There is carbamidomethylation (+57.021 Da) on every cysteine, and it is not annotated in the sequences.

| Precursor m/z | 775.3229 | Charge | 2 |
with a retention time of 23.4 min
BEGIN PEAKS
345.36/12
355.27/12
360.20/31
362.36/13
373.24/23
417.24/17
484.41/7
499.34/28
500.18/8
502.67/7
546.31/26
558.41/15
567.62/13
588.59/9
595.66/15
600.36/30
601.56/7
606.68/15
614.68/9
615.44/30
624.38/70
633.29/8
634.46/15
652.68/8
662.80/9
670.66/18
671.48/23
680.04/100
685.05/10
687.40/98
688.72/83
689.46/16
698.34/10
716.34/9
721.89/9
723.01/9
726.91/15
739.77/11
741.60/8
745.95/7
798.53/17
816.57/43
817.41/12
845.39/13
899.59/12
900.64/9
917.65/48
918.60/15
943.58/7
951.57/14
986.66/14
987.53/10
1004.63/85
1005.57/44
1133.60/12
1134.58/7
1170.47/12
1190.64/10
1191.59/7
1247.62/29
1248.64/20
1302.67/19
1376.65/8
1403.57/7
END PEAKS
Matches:
* (ac)-MEGGESTESTHNTK (0.99)
Monoisotopic mass: 1548.6362 Da
Precursor error: -3.2 ppm
Intensity explained: 73%
Backbone bonds with an ion: 13 of 13
Source protein: Period circadian protein (per, P07663)
Position in protein: 1-14
Neutral mass: 1548.631 Da
What each peak is:
y3: 362.36
y4: 499.34
y5: 600.36
y6: 687.40
y7: 816.57
y8: 917.65
y9: 1004.63
y10: 1133.60
y10^2: 567.62
y11: 1190.64
y12: 1247.62
y12^2: 624.38
y13: 1376.65
y13^2: 688.72
b3: 360.20
b4: 417.24
b5: 546.31
b6: 633.29
b12: 1302.67
b13: 1403.57
y3-NH3: 345.36
y13-H2O^2: 680.04
b7-H2O: 716.34
b8-H2O: 845.39
b11-H2O: 1170.47
b6-H2O or y12-H2O^2: 615.44
y4 M+1: 500.18
y7 M+1: 817.41
y8 M+1: 918.60
y9 M+1: 1005.57
y10 M+1: 1134.58
y11 M+1: 1191.59
y12 M+1: 1248.64

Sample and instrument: The sample was taken from Drosophila melanogaster. Sample details: strain: S2; material: cells, immunoprecipitated gel band. enzyme=trypsin. Run on LTQ Orbitrap Elite, fragmented with CID. Expect fragment mass errors of up to 0.5 m/z.